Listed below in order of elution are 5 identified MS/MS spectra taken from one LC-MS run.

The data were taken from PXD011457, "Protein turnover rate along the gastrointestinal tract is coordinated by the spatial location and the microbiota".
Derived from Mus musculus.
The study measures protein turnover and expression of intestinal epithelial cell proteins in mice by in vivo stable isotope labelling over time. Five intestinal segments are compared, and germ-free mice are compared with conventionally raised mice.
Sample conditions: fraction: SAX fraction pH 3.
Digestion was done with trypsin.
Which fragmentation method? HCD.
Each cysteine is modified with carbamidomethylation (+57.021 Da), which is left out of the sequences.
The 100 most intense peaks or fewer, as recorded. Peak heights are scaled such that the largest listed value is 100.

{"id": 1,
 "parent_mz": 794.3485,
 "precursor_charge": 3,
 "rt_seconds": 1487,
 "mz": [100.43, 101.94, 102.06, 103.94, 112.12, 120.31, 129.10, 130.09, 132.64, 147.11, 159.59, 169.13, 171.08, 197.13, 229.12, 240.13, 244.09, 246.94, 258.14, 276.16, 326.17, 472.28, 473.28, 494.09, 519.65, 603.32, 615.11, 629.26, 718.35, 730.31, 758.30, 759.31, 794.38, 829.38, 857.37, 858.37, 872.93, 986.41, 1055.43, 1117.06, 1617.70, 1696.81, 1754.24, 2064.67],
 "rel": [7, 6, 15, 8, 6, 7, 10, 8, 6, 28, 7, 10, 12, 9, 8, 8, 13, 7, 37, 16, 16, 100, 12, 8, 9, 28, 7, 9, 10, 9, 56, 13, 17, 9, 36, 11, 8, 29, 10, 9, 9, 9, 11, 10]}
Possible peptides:
1. DRNENEVESTSSANEDMPVEK at M+1 (prob. 90%)
Modifications: none | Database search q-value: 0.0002
Ion assignments: 102.06: E immonium, 129.10: y1-H2O, 130.09: y1-NH3, 147.11: y1, 169.13: internal PV-CO, 197.13: internal PV, 229.12: internal EV, 244.09: internal NE, 258.14: y2-H2O, 276.16: y2, 326.17: internal PVE, 472.28: y4, 473.28: y4+i, 603.32: y5, 629.26: b5, 718.35: y6, 730.31: a6, 758.30: b6, 759.31: b6+i, 829.38: y7-H2O, 857.37: b7, 858.37: b7+i, 986.41: b8, 1055.43: b9-H2O

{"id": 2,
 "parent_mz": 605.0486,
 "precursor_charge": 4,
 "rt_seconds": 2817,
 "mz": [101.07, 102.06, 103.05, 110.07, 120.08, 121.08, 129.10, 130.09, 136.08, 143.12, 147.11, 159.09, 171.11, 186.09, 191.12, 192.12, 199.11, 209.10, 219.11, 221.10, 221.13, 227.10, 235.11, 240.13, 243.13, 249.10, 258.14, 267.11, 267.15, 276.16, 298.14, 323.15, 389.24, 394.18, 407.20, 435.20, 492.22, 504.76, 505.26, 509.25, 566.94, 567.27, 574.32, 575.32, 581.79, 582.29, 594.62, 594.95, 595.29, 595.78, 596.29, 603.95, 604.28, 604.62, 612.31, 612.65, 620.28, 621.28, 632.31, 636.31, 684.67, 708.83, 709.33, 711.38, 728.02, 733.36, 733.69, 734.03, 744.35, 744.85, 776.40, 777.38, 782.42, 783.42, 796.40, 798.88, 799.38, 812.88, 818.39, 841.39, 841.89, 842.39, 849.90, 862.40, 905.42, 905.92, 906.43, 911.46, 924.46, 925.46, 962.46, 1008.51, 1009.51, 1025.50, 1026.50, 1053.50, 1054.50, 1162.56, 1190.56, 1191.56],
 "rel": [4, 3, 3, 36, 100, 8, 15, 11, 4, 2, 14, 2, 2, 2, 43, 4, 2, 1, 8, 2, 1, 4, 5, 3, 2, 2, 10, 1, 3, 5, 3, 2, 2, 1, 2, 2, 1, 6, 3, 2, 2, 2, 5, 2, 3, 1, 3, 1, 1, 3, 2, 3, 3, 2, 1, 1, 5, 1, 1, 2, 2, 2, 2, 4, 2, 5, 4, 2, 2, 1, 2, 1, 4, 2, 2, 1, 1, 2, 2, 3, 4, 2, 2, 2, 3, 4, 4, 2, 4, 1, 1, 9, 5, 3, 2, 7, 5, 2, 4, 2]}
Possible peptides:
1. AFFTDRYLQEHPEAHGQIEK at M+1 (prob. 99%)
Modifications: none | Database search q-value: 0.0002
Ion assignments: 101.07: Q immonium, 102.06: E immonium, 110.07: H immonium, 120.08: F immonium, 121.08: F immonium+i, 129.10: y1-H2O, 130.09: y1-NH3, 136.08: Y immonium, 147.11: y1, 186.09: internal GQ, 191.12: a2, 192.12: a2+i, 199.11: internal PE-CO, 209.10: internal AH, 219.11: b2, 227.10: internal PE, 243.13: internal IE, 249.10: internal EH-H2O, 258.14: y2-H2O, 267.11: internal EH, 276.16: y2, 298.14: internal PEA, 323.15: internal HGQ, 389.24: y3, 394.18: internal AHGQ, 435.20: internal DRY, 492.22: internal QEHP, 504.76: y9^2, 505.26: y9^2+i, 574.32: y5, 575.32: y5+i, 612.31: y15^3, 612.65: y15^3+i, 620.28: internal PEAHGQ, 621.28: internal PEAHGQ+i, 636.31: b10^2, 711.38: y6, 733.36: y18^3, 733.69: y18^3+i, 734.03: y18^3+2i, 782.42: y7, 783.42: y7+i, 911.46: y8, 1008.51: y9, 1009.51: y9+i

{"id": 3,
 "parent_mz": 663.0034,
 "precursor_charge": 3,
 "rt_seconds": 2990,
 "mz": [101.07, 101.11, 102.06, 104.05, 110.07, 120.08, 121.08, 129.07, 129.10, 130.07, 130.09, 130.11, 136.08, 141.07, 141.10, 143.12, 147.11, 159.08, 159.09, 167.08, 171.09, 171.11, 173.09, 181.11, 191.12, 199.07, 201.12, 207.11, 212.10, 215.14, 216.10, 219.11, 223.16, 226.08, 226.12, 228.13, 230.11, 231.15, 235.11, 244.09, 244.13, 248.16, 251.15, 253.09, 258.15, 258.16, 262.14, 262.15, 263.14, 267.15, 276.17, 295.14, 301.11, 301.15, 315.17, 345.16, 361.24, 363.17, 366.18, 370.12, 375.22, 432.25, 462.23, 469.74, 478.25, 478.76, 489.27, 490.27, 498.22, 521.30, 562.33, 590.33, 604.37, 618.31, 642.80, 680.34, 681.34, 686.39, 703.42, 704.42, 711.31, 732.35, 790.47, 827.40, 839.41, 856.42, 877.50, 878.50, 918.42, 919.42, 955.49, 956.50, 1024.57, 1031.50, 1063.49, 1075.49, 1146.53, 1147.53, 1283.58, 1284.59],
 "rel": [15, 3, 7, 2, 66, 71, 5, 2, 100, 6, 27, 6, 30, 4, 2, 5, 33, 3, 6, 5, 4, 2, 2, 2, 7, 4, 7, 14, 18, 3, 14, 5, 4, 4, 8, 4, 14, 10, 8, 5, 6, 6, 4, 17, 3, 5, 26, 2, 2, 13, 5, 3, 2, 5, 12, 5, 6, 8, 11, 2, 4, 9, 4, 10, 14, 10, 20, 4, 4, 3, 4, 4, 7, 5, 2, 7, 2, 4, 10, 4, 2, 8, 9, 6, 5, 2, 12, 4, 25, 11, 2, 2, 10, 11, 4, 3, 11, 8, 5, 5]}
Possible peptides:
1. KFSQVLHDIGENEGGIDK at M+1 (prob. 99%)
Modifications: none | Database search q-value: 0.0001
Ion assignments: 101.07: Q immonium, 101.11: a1, 102.06: E immonium, 110.07: H immonium, 120.08: F immonium, 121.08: F immonium+i, 129.10: y1-H2O, 130.09: y1-NH3, 130.11: y1-H2O+i, 143.12: internal IG-CO, 147.11: y1, 171.11: internal IG, 207.11: internal FS-CO, 216.10: internal SQ, 223.16: internal LH-CO, 226.08: internal EN-H2O, 228.13: internal QV, 235.11: internal FS, 244.09: internal EN, 244.13: y2-H2O, 251.15: internal LH, 253.09: internal HD, 258.16: b2-H2O, 262.14: y2, 263.14: y2+i, 276.17: b2, 301.11: internal GEN, 315.17: internal SQV, 345.16: internal FSQ-H2O, 363.17: internal FSQ, 366.18: internal LHD, 375.22: y3, 432.25: y4, 462.23: internal FSQV, 469.74: b8-NH3^2, 478.25: b8^2, 478.76: b8^2+i, 489.27: y5, 490.27: y5+i, 562.33: a5, 590.33: b5, 618.31: y6, 686.39: b6-NH3, 703.42: b6, 704.42: b6+i, 732.35: y7, 918.42: y9, 919.42: y9+i, 955.49: b8, 956.50: b8+i, 1031.50: y10, 1146.53: y11, 1147.53: y11+i, 1283.58: y12, 1284.59: y12+i

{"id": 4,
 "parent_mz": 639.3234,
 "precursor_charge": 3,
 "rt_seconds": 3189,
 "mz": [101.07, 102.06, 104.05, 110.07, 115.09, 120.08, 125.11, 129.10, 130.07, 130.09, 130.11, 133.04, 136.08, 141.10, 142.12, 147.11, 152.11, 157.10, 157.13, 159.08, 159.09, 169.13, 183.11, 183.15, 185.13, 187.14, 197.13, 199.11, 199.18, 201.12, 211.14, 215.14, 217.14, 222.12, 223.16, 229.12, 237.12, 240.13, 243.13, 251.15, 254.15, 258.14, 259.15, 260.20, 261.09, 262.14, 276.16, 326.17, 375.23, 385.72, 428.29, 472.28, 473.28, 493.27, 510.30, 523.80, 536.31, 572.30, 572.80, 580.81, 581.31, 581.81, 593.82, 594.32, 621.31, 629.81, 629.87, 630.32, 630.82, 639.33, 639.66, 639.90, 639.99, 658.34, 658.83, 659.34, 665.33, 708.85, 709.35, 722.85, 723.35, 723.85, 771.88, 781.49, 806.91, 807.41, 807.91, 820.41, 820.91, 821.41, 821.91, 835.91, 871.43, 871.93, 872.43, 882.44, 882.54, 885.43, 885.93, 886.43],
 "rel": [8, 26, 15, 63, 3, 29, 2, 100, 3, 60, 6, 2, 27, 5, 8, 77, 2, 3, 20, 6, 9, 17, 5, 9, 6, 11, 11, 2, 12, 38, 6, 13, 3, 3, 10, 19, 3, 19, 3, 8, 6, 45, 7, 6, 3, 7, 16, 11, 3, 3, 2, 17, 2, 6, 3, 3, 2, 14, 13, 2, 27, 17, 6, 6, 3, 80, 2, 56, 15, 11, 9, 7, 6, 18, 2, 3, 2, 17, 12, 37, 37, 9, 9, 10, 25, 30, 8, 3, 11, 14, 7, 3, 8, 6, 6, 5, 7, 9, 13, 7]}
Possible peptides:
1. DLMEAIRRASN(deam)GEPVEK (prob. 99%)
Modifications: deamidation on N11 | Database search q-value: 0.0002
Ion assignments: 102.06: E immonium, 104.05: M immonium, 129.10: y1-H2O, 130.09: y1-NH3, 130.11: y1-H2O+i, 147.11: y1, 201.12: a2, 229.12: b2, 258.14: y2-H2O, 259.15: y2-H2O+i, 276.16: y2, 326.17: internal EPV, 375.23: y3, 472.28: y4, 473.28: y4+i, 493.27: b8^2, 572.30: b10^2, 572.80: b10^2+i, 629.81: b11^2, 630.32: b11^2+i, 630.82: b11^2+2i, 639.33: precursor^3, 639.66: precursor^3+i, 639.99: precursor^3+2i, 658.34: y6, 659.34: y6+i, 722.85: b13^2, 723.35: b13^2+i, 723.85: b13^2+2i, 820.91: b15^2, 821.41: b15^2+i, 821.91: b15^2+2i, 835.91: y15-NH3^2, 885.43: b16^2, 885.93: b16^2+i, 886.43: b16^2+2i

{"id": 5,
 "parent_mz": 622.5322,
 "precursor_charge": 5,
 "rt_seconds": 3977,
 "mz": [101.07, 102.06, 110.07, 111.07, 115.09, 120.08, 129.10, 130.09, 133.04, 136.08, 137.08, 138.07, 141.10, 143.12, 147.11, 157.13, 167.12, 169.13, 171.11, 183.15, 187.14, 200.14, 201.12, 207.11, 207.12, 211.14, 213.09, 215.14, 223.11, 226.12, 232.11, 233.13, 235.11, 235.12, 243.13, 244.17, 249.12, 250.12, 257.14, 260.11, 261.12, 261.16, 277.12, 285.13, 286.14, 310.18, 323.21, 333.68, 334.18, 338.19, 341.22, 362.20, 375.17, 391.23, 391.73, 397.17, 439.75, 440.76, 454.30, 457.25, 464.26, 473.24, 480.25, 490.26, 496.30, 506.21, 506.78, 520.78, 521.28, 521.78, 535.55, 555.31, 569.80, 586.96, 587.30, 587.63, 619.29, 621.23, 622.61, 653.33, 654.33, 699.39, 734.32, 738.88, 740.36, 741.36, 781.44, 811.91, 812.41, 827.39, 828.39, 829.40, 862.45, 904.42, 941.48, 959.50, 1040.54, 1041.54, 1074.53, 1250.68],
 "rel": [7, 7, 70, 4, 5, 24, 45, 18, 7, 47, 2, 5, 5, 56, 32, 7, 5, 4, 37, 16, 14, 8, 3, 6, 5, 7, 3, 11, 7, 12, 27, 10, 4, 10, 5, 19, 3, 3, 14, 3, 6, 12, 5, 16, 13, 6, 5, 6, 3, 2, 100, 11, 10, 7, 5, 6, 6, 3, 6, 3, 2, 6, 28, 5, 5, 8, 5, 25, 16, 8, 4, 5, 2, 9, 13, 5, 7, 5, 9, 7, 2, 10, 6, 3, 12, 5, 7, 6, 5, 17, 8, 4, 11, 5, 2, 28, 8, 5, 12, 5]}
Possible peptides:
1. CVHLRVFQPLPHENKPLTLSSYQTNK at M+2 (prob. 98%)
Modifications: only the fixed ones | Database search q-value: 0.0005
Ion assignments: 101.07: Q immonium, 102.06: E immonium, 110.07: H immonium, 111.07: H immonium+i, 120.08: F immonium, 129.10: y1-H2O, 130.09: y1-NH3, 133.04: a1, 136.08: Y immonium, 137.08: Y immonium+i, 147.11: y1, 232.11: a2, 260.11: b2, 261.16: y2, 333.68: b5^2, 334.18: b5^2+i, 362.20: y3, 397.17: b3, 473.24: y4-NH3, 490.26: y4, 520.78: b8^2, 521.28: b8^2+i, 521.78: b8^2+2i, 653.33: y5, 654.33: y5+i, 740.36: y6, 741.36: y6+i, 827.39: y7, 828.39: y7+i, 829.40: y7+2i, 1040.54: b8, 1250.68: b10